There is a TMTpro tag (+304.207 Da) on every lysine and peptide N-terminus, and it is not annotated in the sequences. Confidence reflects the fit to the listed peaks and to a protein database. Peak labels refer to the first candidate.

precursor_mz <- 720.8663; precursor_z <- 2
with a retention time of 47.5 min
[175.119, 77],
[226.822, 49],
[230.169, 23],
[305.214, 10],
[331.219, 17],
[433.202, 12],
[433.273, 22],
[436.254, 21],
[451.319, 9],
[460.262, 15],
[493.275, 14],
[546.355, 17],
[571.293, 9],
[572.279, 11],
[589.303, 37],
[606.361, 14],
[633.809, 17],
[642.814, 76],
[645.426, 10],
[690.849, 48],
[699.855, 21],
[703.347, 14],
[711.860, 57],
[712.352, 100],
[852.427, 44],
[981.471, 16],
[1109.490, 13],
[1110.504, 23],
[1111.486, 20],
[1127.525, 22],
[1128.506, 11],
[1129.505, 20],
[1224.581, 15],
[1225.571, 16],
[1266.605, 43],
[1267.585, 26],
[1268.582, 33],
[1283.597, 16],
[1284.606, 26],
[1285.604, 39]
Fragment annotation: 175.12 [y1 +R], 331.22 [y2 +R], 460.26 [y3 +E], 589.30 [y4 +E], 436.25 [b1 +M], 493.28 [b2 +G], 606.36 [b3 +I], 852.43 [b5 +MD], 981.47 [b6 +E], 1110.50 [b7 +E], 1266.61 [b8 +R], 633.81 [b8 2+], 571.29 [y4-H2O], 572.28 [y4-NH3], 711.86 [p-H2O 2+], 712.35 [p-NH3 2+], 305.21 [whole tag]
Match: MGIMDEERR, probability 99%
Chemical formula: C52[13C]7H102N16[15N]2O19S2; Calculated mass: 1439.7186 Da; Intensity explained: 48%; Bonds covered: 7 of 8; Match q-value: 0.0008; Observed mass: 1439.718 Da; Order taken from the database: M4-D5

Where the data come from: Cleavage enzyme: trypsin. The measurements were made on Orbitrap Fusion Lumos.